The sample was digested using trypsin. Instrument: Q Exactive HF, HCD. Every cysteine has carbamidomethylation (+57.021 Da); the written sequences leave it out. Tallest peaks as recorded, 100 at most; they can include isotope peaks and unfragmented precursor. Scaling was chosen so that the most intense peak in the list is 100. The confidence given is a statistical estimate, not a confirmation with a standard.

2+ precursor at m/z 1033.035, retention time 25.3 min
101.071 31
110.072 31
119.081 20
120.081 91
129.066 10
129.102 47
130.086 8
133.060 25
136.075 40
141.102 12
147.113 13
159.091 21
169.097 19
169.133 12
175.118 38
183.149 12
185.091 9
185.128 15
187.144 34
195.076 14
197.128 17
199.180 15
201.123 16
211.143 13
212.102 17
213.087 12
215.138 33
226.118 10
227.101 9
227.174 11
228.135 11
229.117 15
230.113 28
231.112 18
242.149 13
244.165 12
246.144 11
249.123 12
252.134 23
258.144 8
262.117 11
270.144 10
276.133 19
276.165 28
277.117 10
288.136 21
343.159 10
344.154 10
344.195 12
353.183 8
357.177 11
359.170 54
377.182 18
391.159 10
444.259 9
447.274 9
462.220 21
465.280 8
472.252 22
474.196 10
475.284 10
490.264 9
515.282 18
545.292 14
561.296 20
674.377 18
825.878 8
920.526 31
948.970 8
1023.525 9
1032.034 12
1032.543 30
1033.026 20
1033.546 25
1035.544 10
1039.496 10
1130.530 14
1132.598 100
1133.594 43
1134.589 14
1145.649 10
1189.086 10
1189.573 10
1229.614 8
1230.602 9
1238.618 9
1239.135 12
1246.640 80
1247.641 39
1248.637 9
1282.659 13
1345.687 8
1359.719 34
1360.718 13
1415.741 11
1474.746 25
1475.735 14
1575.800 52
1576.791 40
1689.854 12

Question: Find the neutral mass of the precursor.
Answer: 2064.055 Da = 2 × (m/z − 1.00728).

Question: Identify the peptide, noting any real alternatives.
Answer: AGFTITDINPDFVIVGETR 99%

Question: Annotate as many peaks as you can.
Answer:
- 1132.598: y10
- 120.081: imm F
- 1246.640: y11
- 359.170: b4-H2O
- 1575.800: y14
- 1133.594: y10 13C
- 1576.791: y14 13C
- 1247.641: y11 13C
- 175.118: y1
- 1359.719: y12
- 920.526: y8
- 101.071: a2
- 276.165: y2
- 1474.746: y13
- 472.252: b5-H2O
- 561.296: y5
- 1033.026: p++
- 276.133: b3
- 674.377: y6
- 377.182: b4
- 1134.589: y10 13C2
- 1360.718: y12 13C
- 129.066: b2
- 474.196: int. NPDF
- 343.159: int. DIN
- 1035.544: y9
- 1248.637: y11 13C2
- 490.264: b5
- 1229.614: y11-NH3

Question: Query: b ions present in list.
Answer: b2, b3, b4 and b5.

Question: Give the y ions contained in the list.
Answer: y1, y2, y5, y6, y8, y9, y10, y11, y12, y13 and y14.

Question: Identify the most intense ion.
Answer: The signal at m/z 1132.598 corresponds to y10, namely the last 10 residues (PDFVIVGETR), charge 1+.